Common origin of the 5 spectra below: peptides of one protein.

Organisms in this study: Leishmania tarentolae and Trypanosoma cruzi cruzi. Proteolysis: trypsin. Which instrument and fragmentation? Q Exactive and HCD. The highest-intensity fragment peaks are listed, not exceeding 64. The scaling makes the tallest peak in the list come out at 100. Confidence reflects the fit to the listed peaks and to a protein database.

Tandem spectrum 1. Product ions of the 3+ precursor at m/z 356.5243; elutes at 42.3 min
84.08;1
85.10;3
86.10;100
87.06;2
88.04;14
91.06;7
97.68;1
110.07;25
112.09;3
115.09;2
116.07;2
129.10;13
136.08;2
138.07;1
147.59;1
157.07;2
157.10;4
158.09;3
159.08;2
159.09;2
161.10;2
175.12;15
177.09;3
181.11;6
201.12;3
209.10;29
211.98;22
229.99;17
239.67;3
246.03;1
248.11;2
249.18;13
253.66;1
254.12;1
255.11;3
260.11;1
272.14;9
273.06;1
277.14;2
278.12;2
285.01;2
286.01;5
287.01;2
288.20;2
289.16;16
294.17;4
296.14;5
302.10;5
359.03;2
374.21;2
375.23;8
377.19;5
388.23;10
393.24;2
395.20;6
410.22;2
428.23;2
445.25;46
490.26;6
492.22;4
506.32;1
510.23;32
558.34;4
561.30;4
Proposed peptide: HASVDIGVNR
Assignment confidence: 99%
Peak assignments: y1 = 175.12; y2 = 289.16; y3 = 388.23; y4 = 445.25; y5 = 558.34; b2 = 209.10; b3 = 296.14; b4 = 395.20; b5 = 510.23; y1-NH3 = 158.09; y2-NH3 = 272.14; y4-NH3 = 428.23; b3-H2O = 278.12; b4-H2O = 377.19; b5-H2O = 492.22; a2 = 181.11; internal-GV-CO = 129.10; internal-GV = 157.10; internal-AS = 159.08; Imm-L/I = 86.10; Imm-N = 87.06; Imm-D = 88.04; Imm-H = 110.07; Imm-R-NH3 = 112.09

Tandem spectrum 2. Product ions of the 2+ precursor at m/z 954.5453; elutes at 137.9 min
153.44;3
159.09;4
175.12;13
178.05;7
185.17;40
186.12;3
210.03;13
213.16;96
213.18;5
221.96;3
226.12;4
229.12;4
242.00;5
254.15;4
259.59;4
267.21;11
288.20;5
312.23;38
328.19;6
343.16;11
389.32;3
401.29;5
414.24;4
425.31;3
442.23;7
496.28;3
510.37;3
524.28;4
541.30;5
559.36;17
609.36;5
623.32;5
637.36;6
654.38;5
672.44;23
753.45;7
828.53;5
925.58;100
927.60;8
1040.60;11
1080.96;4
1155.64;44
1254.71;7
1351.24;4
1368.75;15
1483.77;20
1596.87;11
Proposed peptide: VLVLDNVDDPGVLGTLLR
Assignment confidence: 99%
Peak assignments: y1 = 175.12; y2 = 288.20; y3 = 401.29; y5 = 559.36; y6 = 672.44; y8 = 828.53; y9 = 925.58; y10 = 1040.60; y11 = 1155.64; y12 = 1254.71; y13 = 1368.75; y14 = 1483.77; y15 = 1596.87; b2 = 213.16; b3 = 312.23; b4 = 425.31; b6 = 654.38; b7 = 753.45; b6-NH3 = 637.36; a2 = 185.17; internal-LD = 229.12; internal-PGV = 254.15; internal-VLD = 328.19; internal-LDN = 343.16; internal-VLDN = 442.23

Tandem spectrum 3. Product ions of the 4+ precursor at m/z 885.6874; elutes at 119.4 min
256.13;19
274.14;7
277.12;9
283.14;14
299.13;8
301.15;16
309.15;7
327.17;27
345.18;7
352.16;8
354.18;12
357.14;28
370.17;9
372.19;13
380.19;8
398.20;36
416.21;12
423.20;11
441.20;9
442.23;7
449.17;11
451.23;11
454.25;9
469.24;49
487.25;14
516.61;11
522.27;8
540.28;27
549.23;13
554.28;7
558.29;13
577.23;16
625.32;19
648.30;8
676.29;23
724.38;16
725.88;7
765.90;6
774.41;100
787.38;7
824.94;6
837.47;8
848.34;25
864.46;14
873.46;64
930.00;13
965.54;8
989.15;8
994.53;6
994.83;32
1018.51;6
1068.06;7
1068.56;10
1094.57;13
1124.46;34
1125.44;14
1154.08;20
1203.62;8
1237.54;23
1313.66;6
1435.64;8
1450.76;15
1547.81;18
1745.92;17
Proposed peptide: SVSAAAAPGSDGYVGDFEIPTPPMKEQLVANHQR
Assignment confidence: 99%
Peak assignments: y4 = 554.28; y5 = 625.32; y6 = 724.38; y7 = 837.47; y8 = 965.54; y9 = 1094.57; y12 = 1450.76; y12++ = 725.88; y13 = 1547.81; y13++ = 774.41; y13+++ = 516.61; y14++ = 824.94; y15 = 1745.92; y15++ = 873.46; y16++ = 930.00; y17++ = 994.53; y18++ = 1068.06; y20++ = 1154.08; y21++ = 1203.62; y23++ = 1313.66; y27+++ = 994.83; y28+++ = 1018.51; b3 = 274.14; b4 = 345.18; b5 = 416.21; b6 = 487.25; b7 = 558.29; y13-NH3++ = 765.90; y15-H2O++ = 864.46; b3-H2O = 256.13; b4-H2O = 327.17; b5-H2O = 398.20; b6-H2O = 469.24; b7-H2O = 540.28; internal-FE = 277.12; internal-SAAA = 301.15; internal-PGSD = 357.14; internal-GDFE = 449.17; internal-PPMK = 454.25; internal-PGSDGY = 577.23; y18++ isotope = 1068.56

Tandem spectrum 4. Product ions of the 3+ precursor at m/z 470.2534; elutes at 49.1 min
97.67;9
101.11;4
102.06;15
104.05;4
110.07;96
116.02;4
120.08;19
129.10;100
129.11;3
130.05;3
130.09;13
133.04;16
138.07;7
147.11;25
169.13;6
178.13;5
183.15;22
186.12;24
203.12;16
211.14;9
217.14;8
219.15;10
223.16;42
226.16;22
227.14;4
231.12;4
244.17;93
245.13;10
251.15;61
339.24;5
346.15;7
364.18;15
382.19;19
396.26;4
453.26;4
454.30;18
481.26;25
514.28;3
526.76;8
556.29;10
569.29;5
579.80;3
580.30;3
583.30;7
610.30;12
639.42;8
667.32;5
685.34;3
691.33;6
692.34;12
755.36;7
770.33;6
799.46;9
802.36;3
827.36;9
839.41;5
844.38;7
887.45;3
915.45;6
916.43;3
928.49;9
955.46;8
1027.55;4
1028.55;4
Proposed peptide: HLMVEC[+57.0215]GKPIPK
Assignment confidence: 99%
Peak assignments: y1 = 147.11; y2 = 244.17; y4 = 454.30; y6 = 639.42; y7 = 799.46; y8 = 928.49; y9 = 1027.55; y9++ = 514.28; y10++ = 579.80; b2 = 251.15; b3 = 382.19; b4 = 481.26; b5 = 610.30; b6 = 770.33; b7 = 827.36; b8 = 955.46; b9++ = 526.76; b10++ = 583.30; y1-H2O = 129.10; y1-NH3 = 130.09; y2-H2O = 226.16; y2-NH3 = 227.14; y3-H2O = 339.24; b3-H2O = 364.18; a2 = 223.16; a4 = 453.26; internal-PI-CO = 183.15; internal-GK = 186.12; internal-MV-CO = 203.12; internal-PI = 211.14; internal-LM-CO = 217.14; internal-MV = 231.12; internal-LM = 245.13; internal-C[+57.0215]GK = 346.15; internal-GKPI = 396.26; Imm-K = 101.11; Imm-E = 102.06; Imm-M = 104.05; Imm-H = 110.07; Imm-C(cam) = 133.04; y10++ isotope = 580.30; y9 isotope = 1028.55

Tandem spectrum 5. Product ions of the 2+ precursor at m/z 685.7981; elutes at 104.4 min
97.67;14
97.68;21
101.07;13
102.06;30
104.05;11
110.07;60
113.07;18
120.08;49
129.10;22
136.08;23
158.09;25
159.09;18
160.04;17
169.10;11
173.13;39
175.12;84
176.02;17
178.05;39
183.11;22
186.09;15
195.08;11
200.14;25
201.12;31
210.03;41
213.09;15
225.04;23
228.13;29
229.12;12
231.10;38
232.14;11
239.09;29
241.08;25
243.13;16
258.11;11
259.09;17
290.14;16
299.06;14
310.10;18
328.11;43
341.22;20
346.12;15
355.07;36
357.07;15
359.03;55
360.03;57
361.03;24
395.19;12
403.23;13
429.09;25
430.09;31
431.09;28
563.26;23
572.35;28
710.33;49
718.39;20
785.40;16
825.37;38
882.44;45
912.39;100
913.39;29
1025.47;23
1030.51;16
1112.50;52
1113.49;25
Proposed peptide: EESLSDFC[+57.0215]LDR
Assignment confidence: 99%
Peak assignments: y1 = 175.12; y2 = 290.14; y3 = 403.23; y4 = 563.26; y5 = 710.33; y6 = 825.37; y7 = 912.39; y8 = 1025.47; y9 = 1112.50; b2 = 259.09; b3 = 346.12; y1-NH3 = 158.09; b2-H2O = 241.08; b3-H2O = 328.11; a1 = 102.06; a2 = 231.10; Imm-F = 120.08

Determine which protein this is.
tRNA/rRNA methyltransferase SpoU type domain-containing protein (LtaPh_3529100, A0A640KZ34, Leishmania tarentolae).

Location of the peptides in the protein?
HLMVECGKPIPK (252-263), SVSAAAAPGSDGYVGDFEIPTPPMKEQLVANHQR (279-312), VLVLDNVDDPGVLGTLLR (316-333), EESLSDFCLDR (471-481), HASVDIGVNR (575-584).

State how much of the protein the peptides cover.
85 of its 695 residues (12%).